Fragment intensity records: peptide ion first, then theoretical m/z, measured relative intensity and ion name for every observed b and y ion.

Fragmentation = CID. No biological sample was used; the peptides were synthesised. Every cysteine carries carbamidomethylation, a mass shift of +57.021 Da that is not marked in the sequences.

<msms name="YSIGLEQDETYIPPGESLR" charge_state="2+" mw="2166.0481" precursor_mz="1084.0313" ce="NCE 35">
<masses>375.235 421.208 504.278 516.280 534.292 561.299 566.803 631.325 658.352 663.335 752.868 755.405 791.393 817.389 868.489 902.442 906.420 1002.500 1031.552 1035.463 1132.600 1136.511 1261.642 1299.574 1376.669 1412.658 1504.728 1509.711 1606.764 1633.770 1663.785 1746.854 1792.828 1879.860 1916.960 1992.944</masses>
<heights>0.01 0.01 0.01 0.01 0.01 0.01 0.01 0.01 0.01 0.01 0.01 1.00 0.01 0.01 0.06 0.01 0.01 0.01 0.02 0.01 0.01 0.01 0.01 0.03 0.03 0.29 0.01 0.01 0.01 0.01 0.01 0.01 0.01 0.01 0.01 0.01</heights>
<annotation>"y3+" "b4+" "y4+" "y9++" "b5+" "y5+" "y10++" "y11++" "y6+" "b6+" "y13++" "y7+" "b7+" "y14++" "y8+" "y16++" "b8+" "y18++" "y9+" "b9+" "y10+" "b10+" "y11+" "b11+" "y12+" "b12+" "y13+" "b13+" "b14+" "y14+" "b15+" "y15+" "b16+" "b17+" "y17+" "b18+"</annotation>
</msms>

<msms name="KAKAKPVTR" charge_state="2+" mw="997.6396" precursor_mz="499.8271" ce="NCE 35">
<masses>175.119 200.139 236.648 264.187 276.167 328.234 336.214 362.247 375.235 399.271 400.261 435.780 472.288 527.366 600.383 624.419 671.420 723.488 799.515 824.535 870.552</masses>
<heights>0.69 0.10 0.02 0.04 0.08 0.34 0.05 0.05 0.13 0.29 0.55 0.92 1.00 0.28 0.27 0.09 0.38 0.05 0.48 0.21 0.13</heights>
<annotation>"y1+" "b2+" "y4++" "b5++" "y2+" "b3+" "y6++" "b7++" "y3+" "b4+" "y7++" "y8++" "y4+" "b5+" "y5+" "b6+" "y6+" "b7+" "y7+" "b8+" "y8+"</annotation>
</msms>

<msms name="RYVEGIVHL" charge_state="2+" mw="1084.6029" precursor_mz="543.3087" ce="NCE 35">
<masses>241.160 269.161 303.156 320.172 334.192 359.698 368.229 409.232 419.240 465.258 477.761 481.313 538.335 548.283 605.304 667.377 718.388 766.446 817.457 929.509 954.516</masses>
<heights>0.01 0.28 0.01 0.01 0.01 0.01 0.08 0.01 0.02 0.02 1.00 0.01 0.01 0.02 0.02 0.01 0.18 0.01 0.95 0.02 0.02</heights>
<annotation>"y4++" "y2+" "b5++" "b2+" "y6++" "b6++" "y3+" "b7++" "b3+" "y8++" "b8++" "y4+" "y5+" "b4+" "b5+" "y6+" "b6+" "y7+" "b7+" "y8+" "b8+"</annotation>
</msms>

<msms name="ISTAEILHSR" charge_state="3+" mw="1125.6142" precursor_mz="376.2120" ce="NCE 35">
<masses>175.119 200.109 201.123 256.651 262.151 302.171 313.193 373.208 399.210 413.233 433.243 463.756 502.251 507.272 512.294 615.335 625.378 728.419 754.421 825.458</masses>
<heights>0.01 0.01 0.12 0.01 0.01 0.01 0.02 0.01 0.02 0.10 0.01 1.00 0.01 0.79 0.17 0.01 0.01 0.01 0.01 0.01</heights>
<annotation>"y1+" "y3++" "b2+" "y4++" "y2+" "b3+" "y5++" "b4+" "y3+" "y7++" "b8++" "y8++" "b5+" "y9++" "y4+" "b6+" "y5+" "b7+" "y6+" "y7+"</annotation>
</msms>

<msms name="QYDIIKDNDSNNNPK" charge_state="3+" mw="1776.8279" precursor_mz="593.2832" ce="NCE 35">
<masses>179.608 244.166 292.129 293.651 337.167 358.208 381.213 394.680 407.156 438.727 451.702 472.251 495.748 509.215 520.240 553.262 573.263 586.294 596.778 629.805 633.324 673.326 686.347 710.821 743.860 761.419 767.842 788.353 816.368 825.392 876.446 902.396 990.489 1017.423 1105.516 1145.518 1192.548</masses>
<heights>0.01 0.09 0.04 0.01 0.03 0.05 0.01 0.02 0.01 0.02 0.02 0.08 0.03 0.07 0.04 0.04 0.76 0.31 0.01 1.00 0.02 0.47 0.28 0.02 1.00 0.02 0.03 0.14 0.08 0.07 0.01 0.11 0.01 0.11 0.01 0.01 0.01</heights>
<annotation>"y3++" "y2+" "b2+" "y5++" "y6++" "y3+" "b6++" "y7++" "b3+" "b7++" "y8++" "y4+" "b8++" "y9++" "b4+" "b9++" "y10++" "y5+" "b10++" "y11++" "b5+" "y6+" "y12++" "b12++" "y13++" "b6+" "b13++" "y7+" "b14++" "y14++" "b7+" "y8+" "b8+" "y9+" "b9+" "y10+" "b10+"</annotation>
</msms>

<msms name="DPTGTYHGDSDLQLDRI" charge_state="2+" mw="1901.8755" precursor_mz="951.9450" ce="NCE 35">
<masses>288.203 314.135 371.156 403.230 415.177 472.204 480.261 516.207 516.314 573.720 630.262 634.815 635.267 644.373 694.292 716.347 750.834 757.457 766.871 772.326 795.381 808.347 829.348 845.905 872.484 894.432 944.374 959.516 1031.406 1074.543 1131.564 1146.433 1259.517 1268.623 1387.576 1431.686 1500.660 1532.734 1589.755 1615.687 1690.803 1787.856</masses>
<heights>0.01 0.01 0.01 0.01 0.01 0.01 0.01 0.01 0.01 0.01 0.01 0.03 0.03 0.02 0.01 0.01 0.01 0.10 0.01 0.04 0.07 0.01 0.06 0.11 0.02 1.00 0.01 0.05 0.03 0.02 0.12 0.04 0.01 0.09 0.01 0.02 0.02 0.01 0.01 0.02 0.01 0.01</heights>
<annotation>"y2+" "b3+" "b4+" "y3+" "b8++" "b5+" "y8++" "b10++" "y4+" "b11++" "b12++" "y11++" "b6+" "y5+" "b13++" "y12++" "b14++" "y6+" "y13++" "b7+" "y14++" "b15++" "b8+" "y15++" "y7+" "y16++" "b9+" "y8+" "b10+" "y9+" "y10+" "b11+" "b12+" "y11+" "b13+" "y12+" "b14+" "y13+" "y14+" "b15+" "y15+" "y16+"</annotation>
</msms>

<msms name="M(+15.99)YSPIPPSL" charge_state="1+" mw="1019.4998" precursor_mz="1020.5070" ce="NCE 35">
<masses>311.106 316.187 398.138 413.239 495.191 526.324 608.275 623.376 705.328 710.408 802.380 873.472 889.412</masses>
<heights>0.01 0.03 0.02 1.00 0.01 0.01 0.10 0.19 0.02 0.12 0.01 0.01 0.10</heights>
<annotation>"b2+" "y3+" "b3+" "y4+" "b4+" "y5+" "b5+" "y6+" "b6+" "y7+" "b7+" "y8+" "b8+"</annotation>
</msms>

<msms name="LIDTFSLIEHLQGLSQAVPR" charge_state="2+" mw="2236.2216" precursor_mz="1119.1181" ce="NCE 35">
<masses>371.240 443.250 590.318 603.341 657.368 677.350 734.396 770.452 790.435 827.473 834.454 903.519 934.002 955.532 983.536 1006.034 1032.561 1062.576 1068.616 1169.620 1205.675 1282.704 1334.718 1410.763 1447.802 1560.886 1580.868 1794.986 1866.996 1966.064</masses>
<heights>0.06 0.05 0.15 0.07 0.51 0.13 0.07 0.19 0.22 0.89 0.12 0.12 0.08 0.61 0.09 0.47 0.14 0.07 0.64 0.33 0.72 0.40 1.00 0.53 0.82 0.19 0.24 0.07 0.15 0.54</heights>
<annotation>"y3+" "b4+" "b5+" "y11++" "y6+" "b6+" "b13++" "y7+" "b7+" "y8+" "b15++" "b8+" "b17++" "y9+" "b18++" "y18++" "b9+" "y19++" "y10+" "b10+" "y11+" "b11+" "y12+" "b12+" "y13+" "y14+" "b14+" "y16+" "b17+" "b18+"</annotation>
</msms>